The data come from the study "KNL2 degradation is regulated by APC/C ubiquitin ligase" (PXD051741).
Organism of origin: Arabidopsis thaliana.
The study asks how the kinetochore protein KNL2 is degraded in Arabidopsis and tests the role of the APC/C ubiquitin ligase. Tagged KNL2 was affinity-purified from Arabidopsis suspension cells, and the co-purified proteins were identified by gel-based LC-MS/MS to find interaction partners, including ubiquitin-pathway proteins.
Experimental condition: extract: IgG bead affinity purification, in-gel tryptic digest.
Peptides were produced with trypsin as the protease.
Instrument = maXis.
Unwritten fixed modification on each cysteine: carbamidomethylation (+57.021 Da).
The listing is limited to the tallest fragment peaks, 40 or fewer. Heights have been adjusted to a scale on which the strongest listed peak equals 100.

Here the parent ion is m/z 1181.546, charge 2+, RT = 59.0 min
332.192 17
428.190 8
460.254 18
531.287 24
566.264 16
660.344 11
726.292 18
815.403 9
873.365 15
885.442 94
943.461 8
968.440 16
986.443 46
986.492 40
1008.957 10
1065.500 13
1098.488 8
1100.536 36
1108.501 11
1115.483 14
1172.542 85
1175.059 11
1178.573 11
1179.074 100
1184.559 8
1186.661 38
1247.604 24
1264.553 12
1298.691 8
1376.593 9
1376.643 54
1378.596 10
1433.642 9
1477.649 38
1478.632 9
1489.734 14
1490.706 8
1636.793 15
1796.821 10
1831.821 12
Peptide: MTLGYCFIEFNTPQEAQNAK
Chance of being right: 99%
Close rivals: none close
Elemental formula: C104H156N26O33S2
Theoretical neutral mass: 2361.0770 Da
Cleavages seen: 13 of 19
Precursor neutral mass: 2361.077 Da
Residues the ladder does not order: M1-T2, G4-Y5, P13-E15, N18-K20
Peak annotations:
332.192 17 y3
428.190 8 unknown
460.254 18 y4
531.287 24 y5
566.264 16 b5
660.344 11 unknown
726.292 18 b6
815.403 9 unknown
873.365 15 b7
885.442 94 y8
943.461 8 unknown
968.440 16 b8-18
986.443 46 b8
986.492 40 y9
1008.957 10 y17^2+
1065.500 13 y18^2+
1098.488 8 unknown
1100.536 36 y10
1108.501 11 unknown
1115.483 14 b9
1172.542 85 parent-18^2+
1175.059 11 unknown
1178.573 11 unknown
1179.074 100 unknown
1184.559 8 unknown
1186.661 38 unknown
1247.604 24 y11
1264.553 12 unknown
1298.691 8 unknown
1376.593 9 b11
1376.643 54 y12
1378.596 10 unknown
1433.642 9 unknown
1477.649 38 b12
1478.632 9 unknown
1489.734 14 y13
1490.706 8 unknown
1636.793 15 y14
1796.821 10 y15
1831.821 12 b15